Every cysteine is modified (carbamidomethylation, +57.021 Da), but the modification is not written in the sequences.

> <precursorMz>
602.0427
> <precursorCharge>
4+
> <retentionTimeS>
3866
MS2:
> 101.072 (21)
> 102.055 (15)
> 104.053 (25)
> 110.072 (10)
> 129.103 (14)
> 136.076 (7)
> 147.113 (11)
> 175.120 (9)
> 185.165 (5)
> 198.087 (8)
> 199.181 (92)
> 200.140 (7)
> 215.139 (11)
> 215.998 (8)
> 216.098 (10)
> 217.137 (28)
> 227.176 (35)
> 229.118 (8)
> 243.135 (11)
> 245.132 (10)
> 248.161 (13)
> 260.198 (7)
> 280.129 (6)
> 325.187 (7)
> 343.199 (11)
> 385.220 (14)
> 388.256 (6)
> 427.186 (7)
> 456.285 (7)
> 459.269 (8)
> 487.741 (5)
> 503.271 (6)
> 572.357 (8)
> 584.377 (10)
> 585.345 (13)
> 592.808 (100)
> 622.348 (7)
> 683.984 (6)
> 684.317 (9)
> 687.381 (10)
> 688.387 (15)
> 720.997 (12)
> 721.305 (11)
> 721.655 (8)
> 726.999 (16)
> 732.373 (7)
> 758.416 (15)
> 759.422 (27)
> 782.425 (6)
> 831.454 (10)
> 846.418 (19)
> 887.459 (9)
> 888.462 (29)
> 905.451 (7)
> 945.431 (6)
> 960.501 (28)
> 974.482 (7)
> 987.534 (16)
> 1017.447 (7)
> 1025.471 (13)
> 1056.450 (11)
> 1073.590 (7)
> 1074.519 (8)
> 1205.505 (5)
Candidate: LLEGEESRLESGMQNM(ox)SIHTK (prob. 90%)
Formula: C98H165N29O37S2 | Calculated mass: 2404.1363 Da | Precursor error: +2.3 ppm | Intensity explained: 37% | Bonds covered: 8 of 20 | Taxon: Mus musculus | Precursor neutral mass: 2404.142 Da
Fragment matches: 101.072 [imm(Q)], 102.055 [imm(E)], 104.053 [imm(M)], 110.072 [imm(H)], 129.103 [y1-H2O], 147.113 [y1], 199.181 [a2], 227.176 [b2], 248.161 [y2], 385.220 [y3], 487.741 [y8 2+], 683.984 [y18 3+], 684.317 [y18 3+ isotope], 726.999 [y19 3+], 732.373 [y6], 846.418 [y7], 945.431 [b17-H2O 2+], 974.482 [y8], 1025.471 [y18 2+]

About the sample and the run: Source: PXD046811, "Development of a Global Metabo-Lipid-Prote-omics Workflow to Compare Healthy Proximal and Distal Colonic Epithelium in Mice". The sample originates from Mus musculus. Sample details: genotype: wild type; health: healthy. Digestion was done with trypsin. Setup: Q Exactive HF-X, HCD.